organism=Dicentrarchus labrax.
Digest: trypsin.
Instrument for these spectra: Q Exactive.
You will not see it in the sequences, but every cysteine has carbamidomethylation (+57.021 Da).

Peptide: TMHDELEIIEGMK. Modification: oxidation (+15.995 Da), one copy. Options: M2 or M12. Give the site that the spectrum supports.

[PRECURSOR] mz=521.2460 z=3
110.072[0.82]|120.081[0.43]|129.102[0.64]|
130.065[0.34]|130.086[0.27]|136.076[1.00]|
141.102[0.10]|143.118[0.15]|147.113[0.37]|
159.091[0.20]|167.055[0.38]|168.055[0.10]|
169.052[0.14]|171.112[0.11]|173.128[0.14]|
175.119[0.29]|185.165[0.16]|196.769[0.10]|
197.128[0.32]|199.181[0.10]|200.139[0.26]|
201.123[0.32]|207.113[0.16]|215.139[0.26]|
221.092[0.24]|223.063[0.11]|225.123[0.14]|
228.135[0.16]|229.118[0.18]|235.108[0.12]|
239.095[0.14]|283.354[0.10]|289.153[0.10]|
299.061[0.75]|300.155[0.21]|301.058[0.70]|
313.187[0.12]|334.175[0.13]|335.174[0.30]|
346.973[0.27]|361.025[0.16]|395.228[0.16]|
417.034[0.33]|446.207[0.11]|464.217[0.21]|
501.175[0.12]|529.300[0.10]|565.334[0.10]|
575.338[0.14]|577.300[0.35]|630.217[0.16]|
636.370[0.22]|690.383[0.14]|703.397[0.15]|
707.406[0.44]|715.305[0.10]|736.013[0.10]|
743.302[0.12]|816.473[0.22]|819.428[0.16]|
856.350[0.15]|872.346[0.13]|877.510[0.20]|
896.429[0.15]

M2 bears the modification, and the peptide is TM(ox)HDELEIIEGMK. Evidence: y3 at 335.174, y4 at 464.217 and y5 at 577.300. Fits M2. Does not fit M12.

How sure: 0.99
Peaks accounted for: 147.113 y1; 335.174 y3; 464.217 y4; 577.300 y5; 289.153 y5^2+; 690.383 y6; 819.428 y7; 501.175 b4; 630.217 b5; 743.302 b6; 872.346 b7; 129.102 y1-H2O; 130.086 y1-NH3; 446.207 y4-H2O; 221.092 a2; 715.305 a6; 300.155 internal-IEG; 110.072 imm H